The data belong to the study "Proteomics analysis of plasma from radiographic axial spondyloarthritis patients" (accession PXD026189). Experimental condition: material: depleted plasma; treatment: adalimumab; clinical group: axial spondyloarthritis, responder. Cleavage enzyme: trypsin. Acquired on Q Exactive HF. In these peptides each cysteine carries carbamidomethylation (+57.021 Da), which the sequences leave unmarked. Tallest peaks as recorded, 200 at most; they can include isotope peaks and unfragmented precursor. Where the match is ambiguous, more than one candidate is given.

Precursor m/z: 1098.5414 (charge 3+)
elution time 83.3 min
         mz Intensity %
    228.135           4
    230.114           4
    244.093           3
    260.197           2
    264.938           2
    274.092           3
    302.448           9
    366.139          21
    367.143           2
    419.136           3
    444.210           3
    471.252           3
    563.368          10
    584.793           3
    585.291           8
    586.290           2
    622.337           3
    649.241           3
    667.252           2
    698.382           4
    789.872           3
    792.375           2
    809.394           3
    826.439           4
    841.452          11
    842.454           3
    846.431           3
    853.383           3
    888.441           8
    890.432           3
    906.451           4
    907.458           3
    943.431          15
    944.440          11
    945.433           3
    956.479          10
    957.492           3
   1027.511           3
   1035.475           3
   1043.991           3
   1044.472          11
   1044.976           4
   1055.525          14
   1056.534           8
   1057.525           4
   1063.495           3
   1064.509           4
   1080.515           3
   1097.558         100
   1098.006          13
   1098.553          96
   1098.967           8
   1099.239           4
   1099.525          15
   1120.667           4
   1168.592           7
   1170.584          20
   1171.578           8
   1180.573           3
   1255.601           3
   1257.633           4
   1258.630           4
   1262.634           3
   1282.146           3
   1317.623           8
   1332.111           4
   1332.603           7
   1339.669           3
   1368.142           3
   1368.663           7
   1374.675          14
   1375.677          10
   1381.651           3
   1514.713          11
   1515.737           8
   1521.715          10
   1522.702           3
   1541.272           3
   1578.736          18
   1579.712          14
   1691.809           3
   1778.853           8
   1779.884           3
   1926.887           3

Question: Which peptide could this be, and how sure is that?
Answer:
  NVKENIQDNISLFSLGM(ox)GFDVDYDFLKR [0.99]

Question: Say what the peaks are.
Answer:
1170.584 → y9
1578.736 → y13
1374.675 → y11
1055.525 → b9
841.452 → y6
1375.677 → y11 iso1
563.368 → y4
956.479 → y7
1521.715 → y12
1171.578 → y9 iso1
1056.534 → b9 iso1
585.291 → b5
1317.623 → y10
1778.853 → y15
1168.592 → b10
698.382 → b6
228.135 → int NI
826.439 → b7
789.872 → y13++
1027.511 → a9
1691.809 → y14
842.454 → y6 iso1
471.252 → b4
1255.601 → b11
1063.495 → y18++
244.093 → int EN
584.793 → b10++
586.290 → b5 iso1

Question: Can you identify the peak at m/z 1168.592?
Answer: You are looking at b10 at m/z 1168.592, which corresponds to the first 10 residues (NVKENIQDNI), charge 1+.

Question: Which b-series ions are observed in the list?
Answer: b4, b5, b6, b7, b9, b10 and b11.

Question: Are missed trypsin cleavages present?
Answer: 2 left uncut: after K3 and K27.